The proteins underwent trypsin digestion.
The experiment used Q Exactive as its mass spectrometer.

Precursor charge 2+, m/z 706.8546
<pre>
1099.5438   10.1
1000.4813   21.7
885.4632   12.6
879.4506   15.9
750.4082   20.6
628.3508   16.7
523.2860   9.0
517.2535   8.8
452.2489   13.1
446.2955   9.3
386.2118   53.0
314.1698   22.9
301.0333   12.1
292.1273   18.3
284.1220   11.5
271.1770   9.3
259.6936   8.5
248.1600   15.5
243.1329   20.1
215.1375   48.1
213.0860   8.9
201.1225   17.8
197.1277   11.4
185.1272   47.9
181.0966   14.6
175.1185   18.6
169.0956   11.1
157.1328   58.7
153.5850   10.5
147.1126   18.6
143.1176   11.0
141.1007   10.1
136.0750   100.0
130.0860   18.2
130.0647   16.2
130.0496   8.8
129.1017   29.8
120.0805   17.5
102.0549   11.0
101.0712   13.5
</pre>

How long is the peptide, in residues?
It contains 13 residues.

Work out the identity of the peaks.
136.0750 is immonium Y; 157.1328 is int LA-CO; 215.1375 is a(2); 185.1272 is int LA; 129.1017 is y(1)-H2O; 750.4082 is y(8); 243.1329 is b(2); 147.1126 is y(1); 292.1273 is int YQ; 130.0860 is y(1)-NH3; 120.0805 is immonium F; 879.4506 is y(9); 248.1600 is y(2); 101.0712 is immonium Q; 452.2489 is y(4); 102.0549 is a(1); 523.2860 is y(5)

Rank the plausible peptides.
ELYQEGGLAGFTK (high, 99%)